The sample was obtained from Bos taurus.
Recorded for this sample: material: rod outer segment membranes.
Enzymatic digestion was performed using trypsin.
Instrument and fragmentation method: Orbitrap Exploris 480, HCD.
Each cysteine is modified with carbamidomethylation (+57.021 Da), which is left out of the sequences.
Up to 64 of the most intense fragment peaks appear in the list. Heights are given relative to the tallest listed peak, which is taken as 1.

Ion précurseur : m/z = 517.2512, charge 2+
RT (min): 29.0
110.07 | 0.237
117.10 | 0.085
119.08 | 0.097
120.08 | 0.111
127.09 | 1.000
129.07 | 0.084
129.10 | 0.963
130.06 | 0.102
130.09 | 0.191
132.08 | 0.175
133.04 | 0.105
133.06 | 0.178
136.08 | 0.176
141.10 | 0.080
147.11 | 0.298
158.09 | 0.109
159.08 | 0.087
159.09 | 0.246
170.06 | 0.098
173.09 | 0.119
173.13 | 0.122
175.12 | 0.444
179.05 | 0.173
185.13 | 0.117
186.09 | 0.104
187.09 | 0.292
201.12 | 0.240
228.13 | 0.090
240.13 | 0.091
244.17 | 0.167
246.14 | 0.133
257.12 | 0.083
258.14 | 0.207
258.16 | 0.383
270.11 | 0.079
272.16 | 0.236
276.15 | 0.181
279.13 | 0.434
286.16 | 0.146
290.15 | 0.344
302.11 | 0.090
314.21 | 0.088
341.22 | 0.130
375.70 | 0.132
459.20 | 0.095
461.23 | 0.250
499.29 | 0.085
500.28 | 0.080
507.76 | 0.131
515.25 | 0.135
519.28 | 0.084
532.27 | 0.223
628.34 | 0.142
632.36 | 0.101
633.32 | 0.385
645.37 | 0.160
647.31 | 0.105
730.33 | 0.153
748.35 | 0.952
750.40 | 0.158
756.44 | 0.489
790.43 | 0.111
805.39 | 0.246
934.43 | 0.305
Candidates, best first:
- VWDTAGQEK | 99%
Modified residues: none; Formula: C45H68N12O16; Monoisotopic mass: 1032.4876 Da; Mass error: +0.2 ppm; Intensity explained: 38%; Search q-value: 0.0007; Cleavage: one end was not made by the enzyme
Fragment matches:
- y1-H2O+, 129.10
- y7+, 748.35
- y6+, 633.32
- a2+, 258.16
- y8+, 934.43
- y1+, 147.11
- y4+, 461.23
- immonium W, 159.09
- y5+, 532.27
- y2-H2O+, 258.14
- y1-NH3+, 130.09
- y2+, 276.15
- y7-H2O+, 730.33
- b2+, 286.16
- y8-NH3++, 459.20
- internal-AGQ, 257.12